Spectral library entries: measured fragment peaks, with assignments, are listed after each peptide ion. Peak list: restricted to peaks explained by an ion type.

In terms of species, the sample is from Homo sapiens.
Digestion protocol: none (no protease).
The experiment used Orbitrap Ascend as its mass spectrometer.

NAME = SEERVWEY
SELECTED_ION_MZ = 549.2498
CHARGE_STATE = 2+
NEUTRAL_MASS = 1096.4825
m/z	intensidad	asignación
136.076	27	imm Y
159.092	9	imm W
182.081	32	y1+
189.087	16	a2+
217.082	15	b2+
293.114	23	y2-H2O+
502.227	15	b4+
601.296	14	b5+
759.379	18	a6+
787.368	51	b6+
863.402	6	y6-H2O+
881.417	31	y6+
888.421	15	a7+
916.418	100	b7+
$$$$
How sure: 0.99

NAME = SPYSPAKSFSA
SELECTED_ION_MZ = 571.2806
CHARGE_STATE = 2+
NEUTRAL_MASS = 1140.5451
m/z	intensidad	asignación
120.081	18	imm F
136.076	47	imm Y
157.097	29	a2+
177.088	10	y2+
185.093	13	b2+
233.129	6	internal-PY-CO
235.107	5	internal-SF
261.124	7	internal-PY
297.192	10	internal-PAK
330.145	11	b3-H2O+
348.155	21	b3+
354.190	16	y7++
384.223	7	internal-SPAK
417.177	7	b4-H2O+
435.187	16	b4+
527.766	16	y10++
539.279	6	y5+
618.326	14	internal-PAKSFS
707.373	100	y7+
794.403	60	y8+
939.456	6	y9-H2O+
947.467	8	b9-H2O+
957.468	26	y9+
965.479	13	b9+
$$$$
How sure: 0.99

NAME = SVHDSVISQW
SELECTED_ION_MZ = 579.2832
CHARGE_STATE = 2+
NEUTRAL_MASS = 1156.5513
m/z	intensidad	asignación
110.071	38	imm H
159.091	36	imm W
201.124	27	internal-IS
205.097	76	y1+
209.140	41	internal-VH-CO
216.098	44	internal-SQ
237.136	30	internal-VH
315.145	24	y2-H2O+
316.130	37	y2-NH3+
403.163	22	y3-NH3+
439.194	28	b4+
508.214	20	b5-H2O+
526.226	31	b5+
607.283	66	b6-H2O+
625.295	100	b6+
720.369	18	b7-H2O+
738.379	74	b7+
807.400	36	b8-H2O+
825.414	22	b8+
935.458	56	b9-H2O+
953.465	36	b9+
1157.562	96	precursor+
$$$$
How sure: 0.99

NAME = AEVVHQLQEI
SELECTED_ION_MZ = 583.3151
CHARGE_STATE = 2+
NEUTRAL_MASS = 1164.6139
m/z	intensidad	asignación
110.072	12	imm H
132.102	17	y1+
173.092	37	a2+
201.087	26	b2+
243.134	78	y2-H2O+
300.156	11	b3+
371.194	13	y3-H2O+
536.285	15	b5+
664.341	49	b6+
777.427	92	b7+
905.485	100	b8+
965.546	14	y8+
1017.504	12	b9-NH3+
1034.530	71	b9+
$$$$
How sure: 0.99

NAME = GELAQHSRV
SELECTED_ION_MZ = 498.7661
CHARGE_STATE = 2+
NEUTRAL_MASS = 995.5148
m/z	intensidad	asignación
159.077	6	a2+
187.071	5	b2+
300.156	8	b3+
304.668	2	y5-H2O++
349.190	8	y6++
361.219	7	y3+
371.193	3	b4+
397.218	2	y7-NH3++
481.245	2	b5-H2O+
608.319	2	a6+
609.312	2	y5-NH3+
626.337	22	y5+
636.312	3	b6+
697.375	29	y6+
810.459	48	y7+
879.441	6	b8+
996.521	100	precursor+
$$$$
How sure: 0.99